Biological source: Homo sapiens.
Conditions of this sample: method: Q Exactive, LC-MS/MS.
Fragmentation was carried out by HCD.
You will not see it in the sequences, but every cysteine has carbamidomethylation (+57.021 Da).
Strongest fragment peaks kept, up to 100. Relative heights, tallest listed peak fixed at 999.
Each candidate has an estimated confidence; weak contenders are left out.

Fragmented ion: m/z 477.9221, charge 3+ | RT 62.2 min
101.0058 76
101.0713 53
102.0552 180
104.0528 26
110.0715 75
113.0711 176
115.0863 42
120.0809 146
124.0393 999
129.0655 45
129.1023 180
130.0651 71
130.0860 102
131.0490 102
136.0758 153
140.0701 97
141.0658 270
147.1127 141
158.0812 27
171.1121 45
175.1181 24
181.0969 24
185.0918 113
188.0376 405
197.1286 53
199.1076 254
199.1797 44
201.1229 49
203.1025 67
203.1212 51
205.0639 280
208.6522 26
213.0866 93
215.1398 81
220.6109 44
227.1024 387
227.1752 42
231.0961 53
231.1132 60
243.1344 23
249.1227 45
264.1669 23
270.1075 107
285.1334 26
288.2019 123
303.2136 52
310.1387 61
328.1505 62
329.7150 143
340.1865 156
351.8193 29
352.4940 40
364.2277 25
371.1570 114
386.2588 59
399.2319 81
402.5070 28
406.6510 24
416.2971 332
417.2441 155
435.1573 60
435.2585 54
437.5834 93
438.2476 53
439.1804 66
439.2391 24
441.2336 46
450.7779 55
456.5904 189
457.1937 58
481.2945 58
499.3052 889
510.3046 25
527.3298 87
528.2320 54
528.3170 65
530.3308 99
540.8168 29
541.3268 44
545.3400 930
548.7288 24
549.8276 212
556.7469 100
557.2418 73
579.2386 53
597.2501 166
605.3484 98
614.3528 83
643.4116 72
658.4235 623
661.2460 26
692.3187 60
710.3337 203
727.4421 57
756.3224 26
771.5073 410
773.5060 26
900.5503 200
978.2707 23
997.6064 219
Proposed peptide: GM[Oxidation]ETPELIELRK (very high)
Cleavages seen: 10 of 11
From protein: Splicing factor 3B subunit 2 (SF3B2, Q13435)
Organism: Homo sapiens
Peak annotations: 102.0552 = imm E | 104.0528 = imm M | 129.1023 = y1-18 | 130.0860 = y1-17 | 141.0658 = b2-64 | 147.1127 = y1 | 171.1121 = internal-TP-28 | 181.0969 = internal-TP-18 | 199.1076 = internal-TP | 199.1797 = internal-LI-28 | 203.1025 = internal-ET-28 | 205.0639 = b2 | 208.6522 = y3^2 | 213.0866 = internal-ET-18 | 215.1398 = internal-EL-28 | 227.1024 = internal-PE | 227.1752 = internal-LI | 231.0961 = internal-ET | 243.1344 = internal-EL | 264.1669 = y4-18^2 | 270.1075 = b3-64 | 303.2136 = y2 | 310.1387 = internal-ETP-18 | 328.1505 = internal-ETP | 329.7150 = y5^2 | 340.1865 = internal-PEL | 371.1570 = b4-64 | 386.2588 = y6^2 | 399.2319 = internal-ELR | 416.2971 = y3 | 435.1573 = b4 | 441.2336 = internal-TPEL | 450.7779 = y7^2 | 456.5904 = parent-64^3 | 457.1937 = internal-ETPE | 499.3052 = y8^2 | 527.3298 = y4-18 | 528.3170 = y4-17 | 545.3400 = y4 | 549.8276 = y9^2 | 597.2501 = b6-64 | 605.3484 = y10-18^2 | 614.3528 = y10^2 | 658.4235 = y5 | 661.2460 = b6 | 710.3337 = b7-64 | 756.3224 = b7-18 | 771.5073 = y6 | 900.5503 = y7 | 997.6064 = y8